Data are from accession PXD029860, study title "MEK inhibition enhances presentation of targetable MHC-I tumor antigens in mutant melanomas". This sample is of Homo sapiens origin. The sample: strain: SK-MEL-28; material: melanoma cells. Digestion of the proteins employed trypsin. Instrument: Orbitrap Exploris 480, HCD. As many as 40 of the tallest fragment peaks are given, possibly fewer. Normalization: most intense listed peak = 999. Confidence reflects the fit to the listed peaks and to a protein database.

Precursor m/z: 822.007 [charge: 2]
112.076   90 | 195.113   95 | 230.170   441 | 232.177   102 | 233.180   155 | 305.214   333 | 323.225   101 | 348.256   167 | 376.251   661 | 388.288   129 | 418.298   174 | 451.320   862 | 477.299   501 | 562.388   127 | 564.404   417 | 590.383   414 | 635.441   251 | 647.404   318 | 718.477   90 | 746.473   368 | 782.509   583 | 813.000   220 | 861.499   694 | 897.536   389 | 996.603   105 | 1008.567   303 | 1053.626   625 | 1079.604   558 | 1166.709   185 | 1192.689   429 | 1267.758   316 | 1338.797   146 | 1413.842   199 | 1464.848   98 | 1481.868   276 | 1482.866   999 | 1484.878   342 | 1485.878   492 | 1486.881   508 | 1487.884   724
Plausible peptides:
1. [TMTpro]-ATIGVDFALK[TMTpro], probability 0.99
Theoretical neutral mass: 1641.9951 Da; Explained intensity: 64%; Bonds covered: 9 of 9; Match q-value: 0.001; Precursor neutral mass: 1641.999 Da; Order not fixed by the main ion series: none
Peak annotations: {"tag ion": 305.214, "a1": 348.256, "b1": 376.251, "y1": 451.320, "b2": 477.299, "a3": 562.388, "y2": 564.404, "b3": 590.383, "y3": 635.441, "b4": 647.404, "a5": 718.477, "b5": 746.473, "y4": 782.509, "p-H2O++": 813.000, "b6": 861.499, "y5": 897.536, "y6": 996.603, "b7": 1008.567, "y7": 1053.626, "b8": 1079.604, "y8": 1166.709, "b9": 1192.689, "y9": 1267.758}